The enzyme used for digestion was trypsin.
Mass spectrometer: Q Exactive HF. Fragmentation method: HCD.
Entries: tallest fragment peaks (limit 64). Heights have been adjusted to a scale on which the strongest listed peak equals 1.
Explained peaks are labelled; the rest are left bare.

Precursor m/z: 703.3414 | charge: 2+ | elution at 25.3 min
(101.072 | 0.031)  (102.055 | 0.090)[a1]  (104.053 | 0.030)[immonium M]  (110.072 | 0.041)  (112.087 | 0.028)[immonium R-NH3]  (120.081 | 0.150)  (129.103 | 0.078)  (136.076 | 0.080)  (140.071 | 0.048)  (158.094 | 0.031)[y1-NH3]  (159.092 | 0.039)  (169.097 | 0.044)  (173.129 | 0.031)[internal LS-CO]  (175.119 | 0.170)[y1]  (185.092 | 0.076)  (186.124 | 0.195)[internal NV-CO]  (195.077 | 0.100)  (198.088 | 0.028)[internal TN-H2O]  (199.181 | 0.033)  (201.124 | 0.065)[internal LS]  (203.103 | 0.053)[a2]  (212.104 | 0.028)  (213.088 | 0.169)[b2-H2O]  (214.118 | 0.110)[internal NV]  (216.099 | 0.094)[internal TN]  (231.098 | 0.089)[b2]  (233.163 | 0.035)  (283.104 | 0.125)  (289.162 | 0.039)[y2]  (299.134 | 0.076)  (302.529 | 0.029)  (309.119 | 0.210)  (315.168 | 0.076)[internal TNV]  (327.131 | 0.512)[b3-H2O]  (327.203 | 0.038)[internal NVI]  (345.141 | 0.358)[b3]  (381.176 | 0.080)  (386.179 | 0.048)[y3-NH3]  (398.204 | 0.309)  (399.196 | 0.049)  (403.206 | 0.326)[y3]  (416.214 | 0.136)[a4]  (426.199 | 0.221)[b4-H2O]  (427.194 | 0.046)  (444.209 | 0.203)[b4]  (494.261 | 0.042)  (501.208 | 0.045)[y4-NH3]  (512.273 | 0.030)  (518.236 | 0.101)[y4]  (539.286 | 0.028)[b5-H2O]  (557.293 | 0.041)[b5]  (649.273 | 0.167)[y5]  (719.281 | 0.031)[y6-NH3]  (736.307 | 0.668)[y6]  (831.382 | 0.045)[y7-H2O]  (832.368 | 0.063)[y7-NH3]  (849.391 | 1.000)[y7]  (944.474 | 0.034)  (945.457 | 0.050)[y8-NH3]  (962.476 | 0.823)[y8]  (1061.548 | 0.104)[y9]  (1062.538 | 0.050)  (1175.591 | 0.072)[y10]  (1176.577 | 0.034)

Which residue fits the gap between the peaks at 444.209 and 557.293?
The difference is 113.084, which corresponds to leucine or isoleucine (L/I), residue mass 113.084.

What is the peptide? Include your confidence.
{"ETNVILSMDNNR": "99%"}